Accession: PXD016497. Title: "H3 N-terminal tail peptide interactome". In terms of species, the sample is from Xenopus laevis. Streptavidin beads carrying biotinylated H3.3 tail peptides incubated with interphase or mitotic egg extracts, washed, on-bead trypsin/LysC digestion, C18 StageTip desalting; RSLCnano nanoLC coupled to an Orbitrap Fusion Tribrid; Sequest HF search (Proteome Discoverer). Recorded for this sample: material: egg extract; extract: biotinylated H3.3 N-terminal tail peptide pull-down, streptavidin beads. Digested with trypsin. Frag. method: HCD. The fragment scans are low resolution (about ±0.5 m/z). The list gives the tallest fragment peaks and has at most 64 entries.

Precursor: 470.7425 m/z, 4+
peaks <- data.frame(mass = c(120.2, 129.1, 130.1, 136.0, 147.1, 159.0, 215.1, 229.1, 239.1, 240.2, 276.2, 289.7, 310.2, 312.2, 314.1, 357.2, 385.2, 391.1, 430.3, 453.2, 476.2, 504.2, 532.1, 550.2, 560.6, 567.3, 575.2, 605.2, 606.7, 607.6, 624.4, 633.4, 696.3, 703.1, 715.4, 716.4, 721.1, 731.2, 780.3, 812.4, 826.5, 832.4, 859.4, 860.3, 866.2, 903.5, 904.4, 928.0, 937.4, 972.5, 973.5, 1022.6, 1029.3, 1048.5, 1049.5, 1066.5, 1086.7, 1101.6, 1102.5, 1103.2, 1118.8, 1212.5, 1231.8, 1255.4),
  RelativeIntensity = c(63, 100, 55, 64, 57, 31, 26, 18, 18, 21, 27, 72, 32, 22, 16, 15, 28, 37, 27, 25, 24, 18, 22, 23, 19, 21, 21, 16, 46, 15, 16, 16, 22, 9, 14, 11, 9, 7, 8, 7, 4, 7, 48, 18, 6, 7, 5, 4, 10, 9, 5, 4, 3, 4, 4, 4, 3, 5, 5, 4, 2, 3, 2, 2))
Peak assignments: 147.1 y_1 +K | 310.2 y_2 +Y | 567.3 y_4 +KE | 696.3 y_5 +E | 859.4 y_6 +Y | 430.3 y_6²⁺ | 972.5 y_7 +I | 1101.6 y_8 +E | 276.2 b_2 +FK | 391.1 b_3 +D | 504.2 b_4 +I | 721.1 b_11²⁺ | 129.1 y_1-H2O | 550.2 y_4-NH3 | 1212.5 y_9-NH3 | 476.2 a_4 | 120.2 imm. F | 136.0 imm. Y | 860.3 y_6 iso1 | 973.5 y_7 iso1
Proposed peptides:
* FKDIFQEIYEKEYK 99%
Modifications: none
Elemental formula: C90H130N18O26
Bond coverage: 11 of 13
Neutral mass: 1878.941 Da
Order not shown by the fragments: F1-K2, F5-Q6